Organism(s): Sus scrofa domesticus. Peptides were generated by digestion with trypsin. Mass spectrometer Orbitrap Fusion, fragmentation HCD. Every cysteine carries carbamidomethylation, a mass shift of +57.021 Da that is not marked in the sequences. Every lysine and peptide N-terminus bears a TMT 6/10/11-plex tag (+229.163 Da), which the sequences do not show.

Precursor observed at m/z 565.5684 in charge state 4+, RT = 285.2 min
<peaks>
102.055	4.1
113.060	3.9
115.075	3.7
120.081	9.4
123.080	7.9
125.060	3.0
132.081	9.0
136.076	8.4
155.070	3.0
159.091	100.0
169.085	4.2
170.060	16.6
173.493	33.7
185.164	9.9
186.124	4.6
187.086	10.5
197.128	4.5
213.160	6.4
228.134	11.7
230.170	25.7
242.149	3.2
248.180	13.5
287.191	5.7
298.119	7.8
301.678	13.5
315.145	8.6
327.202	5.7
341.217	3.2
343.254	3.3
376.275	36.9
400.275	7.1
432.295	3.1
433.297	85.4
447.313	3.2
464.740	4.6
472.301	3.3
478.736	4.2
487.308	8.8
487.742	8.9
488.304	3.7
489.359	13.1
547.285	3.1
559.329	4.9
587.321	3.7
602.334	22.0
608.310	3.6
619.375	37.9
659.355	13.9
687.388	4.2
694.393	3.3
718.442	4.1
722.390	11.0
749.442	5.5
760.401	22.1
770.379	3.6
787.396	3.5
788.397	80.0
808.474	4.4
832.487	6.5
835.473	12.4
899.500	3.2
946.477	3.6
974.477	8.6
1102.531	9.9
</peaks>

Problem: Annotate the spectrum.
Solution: 376.275 is y1 +K | 433.297 is y2 +G | 619.375 is y3 +W | 718.442 is y4 +V | 832.487 is y5 +N | 287.191 is b1 +G | 400.275 is b2 +L | 487.308 is b3 +S | 602.334 is b4 +D | 659.355 is b5 +G | 788.397 is b6 +E | 974.477 is b7 +W | 1102.531 is b8 +Q | 301.678 is y3-17(2+) | 760.401 is a6 | 946.477 is a7 | 185.164 is internal LV-28 | 213.160 is internal LV | 228.134 is internal LN | 242.149 is internal QL | 315.145 is internal WQ | 327.202 is internal VLN | 341.217 is internal QLV | 102.055 is immonium E | 159.091 is immonium W | 230.170 is cleaved tag

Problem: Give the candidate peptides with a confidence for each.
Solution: GLSDGEWQLVLNVWGK (firm, 99%)

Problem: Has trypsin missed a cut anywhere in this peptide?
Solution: None present.

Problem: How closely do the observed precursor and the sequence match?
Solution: Calculated m/z: 565.5689; error: -0.9 ppm.

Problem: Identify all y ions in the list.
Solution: y1, y2, y3, y4 and y5.